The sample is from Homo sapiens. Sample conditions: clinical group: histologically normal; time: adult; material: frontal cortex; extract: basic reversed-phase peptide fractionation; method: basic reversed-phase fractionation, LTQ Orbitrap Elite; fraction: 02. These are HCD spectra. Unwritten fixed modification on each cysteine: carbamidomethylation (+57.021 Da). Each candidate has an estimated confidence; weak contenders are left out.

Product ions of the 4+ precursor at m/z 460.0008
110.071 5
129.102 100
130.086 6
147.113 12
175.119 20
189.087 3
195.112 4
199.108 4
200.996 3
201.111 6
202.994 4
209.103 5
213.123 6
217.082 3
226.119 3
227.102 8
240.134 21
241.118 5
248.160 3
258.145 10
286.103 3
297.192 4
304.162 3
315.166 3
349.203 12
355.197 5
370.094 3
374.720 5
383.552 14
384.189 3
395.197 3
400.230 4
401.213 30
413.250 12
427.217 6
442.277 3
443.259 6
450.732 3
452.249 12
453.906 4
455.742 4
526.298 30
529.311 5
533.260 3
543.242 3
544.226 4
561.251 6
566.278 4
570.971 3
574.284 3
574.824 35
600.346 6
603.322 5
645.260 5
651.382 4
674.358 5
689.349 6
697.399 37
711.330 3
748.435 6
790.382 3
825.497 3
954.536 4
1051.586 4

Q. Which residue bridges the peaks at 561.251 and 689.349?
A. Difference 128.098, in line with lysine (K) (residue mass 128.095).

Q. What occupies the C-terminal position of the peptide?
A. Arginine (R).

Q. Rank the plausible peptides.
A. KESSEKPPEKPAKPER [very strong, 99%]

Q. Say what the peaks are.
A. [(175.119, "y(1)"), (189.087, "internal-ES-CO"), (195.112, "internal-PP"), (199.108, "internal-PE-CO"), (201.111, "y(3)²⁺"), (217.082, "internal-ES"), (227.102, "internal-PE"), (240.134, "b(2)-H2O"), (241.118, "b(2)-NH3"), (258.145, "b(2)"), (297.192, "internal-KPA"), (304.162, "y(2)"), (349.203, "y(6)²⁺"), (355.197, "internal-EKP"), (383.552, "y(10)³⁺"), (384.189, "y(3)-NH3"), (401.213, "y(3)"), (413.250, "y(7)²⁺"), (452.249, "internal-EKPP"), (455.742, "precursor-NH3⁴⁺"), (526.298, "y(9)²⁺"), (529.311, "y(4)"), (533.260, "a(5)"), (543.242, "b(5)-H2O"), (544.226, "b(5)-NH3"), (561.251, "b(5)"), (574.824, "y(10)²⁺"), (600.346, "y(5)"), (651.382, "internal-PEKPAK"), (689.349, "b(6)"), (697.399, "y(6)"), (825.497, "y(7)"), (954.536, "y(8)"), (1051.586, "y(9)")]

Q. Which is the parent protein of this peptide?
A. Microtubule-associated protein 1A (MAP1A, P78559), residues 364 to 379.